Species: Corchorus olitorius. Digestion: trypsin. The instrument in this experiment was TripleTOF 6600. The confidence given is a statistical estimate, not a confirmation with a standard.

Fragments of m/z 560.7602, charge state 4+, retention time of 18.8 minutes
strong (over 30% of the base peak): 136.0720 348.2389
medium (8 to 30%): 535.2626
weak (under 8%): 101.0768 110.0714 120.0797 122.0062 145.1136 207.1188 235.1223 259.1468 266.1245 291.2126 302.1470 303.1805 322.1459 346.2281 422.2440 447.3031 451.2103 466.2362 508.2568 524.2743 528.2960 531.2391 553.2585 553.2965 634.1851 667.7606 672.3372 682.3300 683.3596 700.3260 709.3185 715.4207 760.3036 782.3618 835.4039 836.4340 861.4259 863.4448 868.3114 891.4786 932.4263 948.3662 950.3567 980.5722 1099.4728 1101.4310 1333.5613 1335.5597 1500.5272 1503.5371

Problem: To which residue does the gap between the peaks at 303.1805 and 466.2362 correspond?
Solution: That is a gap of 163.0557, so it matches tyrosine (Y) (residue mass 163.0633).

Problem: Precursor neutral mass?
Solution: 2239.012 Da, i.e. (m/z − 1.00728) × 4.

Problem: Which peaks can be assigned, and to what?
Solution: 291.21 [y1] | 348.24 [y2] | 447.30 [y3] | 303.18 [b2] | 466.24 [b3] | 553.26 [b4] | 700.33 [b5] | 1099.47 [b8] | 1333.56 [b10] | 715.42 [y7-CH4SO] | 835.40 [y14-H2O++] | 535.26 [b4-H2O] | 682.33 [b5-H2O] | 672.34 [a5] | 322.15 [SPH internal] | 110.07 [immonium H] | 120.08 [immonium F]

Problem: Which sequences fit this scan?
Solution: [+144.1021]-GTYSFYC[+45.9877]SPHQGAGM[+15.9949]VGK[+144.1021] 0.90; alternatively [+144.1021]-GTYSFYC[+45.9877]SPH[+15.9949]QGAGMVGK[+144.1021] 0.05
The doubt is over which residue is modified.

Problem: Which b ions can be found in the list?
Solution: b2, b3, b4, b5, b8 and b10.

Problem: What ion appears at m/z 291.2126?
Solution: m/z 291.2126 is labelled y1, which refers to the last residue (K), charge 1+.

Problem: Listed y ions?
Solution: y1, y2 and y3.